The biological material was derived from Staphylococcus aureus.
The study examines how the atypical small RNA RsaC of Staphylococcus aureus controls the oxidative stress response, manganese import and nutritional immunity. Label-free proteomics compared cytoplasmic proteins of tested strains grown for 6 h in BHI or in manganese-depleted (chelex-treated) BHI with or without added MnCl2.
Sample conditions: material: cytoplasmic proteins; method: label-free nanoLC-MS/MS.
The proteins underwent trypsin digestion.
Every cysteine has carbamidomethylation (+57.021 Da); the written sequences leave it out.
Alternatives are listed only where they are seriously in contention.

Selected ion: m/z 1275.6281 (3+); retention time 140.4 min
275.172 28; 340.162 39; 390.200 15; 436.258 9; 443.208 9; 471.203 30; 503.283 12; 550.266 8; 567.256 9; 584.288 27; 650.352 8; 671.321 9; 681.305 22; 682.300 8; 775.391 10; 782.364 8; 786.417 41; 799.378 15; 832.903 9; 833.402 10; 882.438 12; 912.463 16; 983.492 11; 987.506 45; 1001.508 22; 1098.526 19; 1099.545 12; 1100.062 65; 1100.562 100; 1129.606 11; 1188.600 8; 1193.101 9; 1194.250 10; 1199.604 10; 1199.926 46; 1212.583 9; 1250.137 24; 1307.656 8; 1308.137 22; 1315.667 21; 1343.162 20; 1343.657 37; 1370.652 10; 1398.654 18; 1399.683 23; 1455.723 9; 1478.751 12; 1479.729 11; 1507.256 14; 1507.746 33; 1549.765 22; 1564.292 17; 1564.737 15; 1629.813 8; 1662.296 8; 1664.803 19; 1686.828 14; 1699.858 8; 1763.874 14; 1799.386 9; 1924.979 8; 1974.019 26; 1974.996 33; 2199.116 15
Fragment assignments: 275.172 -> y2; 340.162 -> internal-PQN; 390.200 -> y3; 436.258 -> internal-PQPI; 471.203 -> internal-PQNM; 503.283 -> y4; 550.266 -> b5-H2O; 584.288 -> internal-PQNML; 650.352 -> internal-PQPIVD; 671.321 -> internal-PQNMLS; 681.305 -> b6-H2O; 775.391 -> y14++; 786.417 -> y6; 832.903 -> y15++; 833.402 -> y15++ M+1; 882.438 -> y16++; 983.492 -> y9-H2O; 987.506 -> y18++; 1001.508 -> y9; 1100.062 -> y20++; 1100.562 -> y20++ M+1; 1129.606 -> y10; 1193.101 -> y21++; 1250.137 -> y23++; 1315.667 -> y12; 1343.162 -> y25++; 1343.657 -> y25++ M+1; 1399.683 -> y26++; 1478.751 -> y13; 1507.256 -> y28++; 1507.746 -> y28++ M+1; 1549.765 -> y14; 1664.803 -> y15; 1763.874 -> y16; 1974.019 -> y18; 2199.116 -> y20
Best hit: EVPQNMLSQLADGGWPQPIVDAYGEKGGTPWLDQK (confident)
PTMs: none | Formula: C171H258N44O54S | Monoisotopic mass: 3823.8516 Da | Explained intensity: 69% | Bonds covered: 18 of 34 | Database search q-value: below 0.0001 | From protein: Putative peptidyl-prolyl cis-trans isomerase (SAV0954, Q99VD4) | Organism: Staphylococcus aureus | Measured neutral mass: 3823.862 Da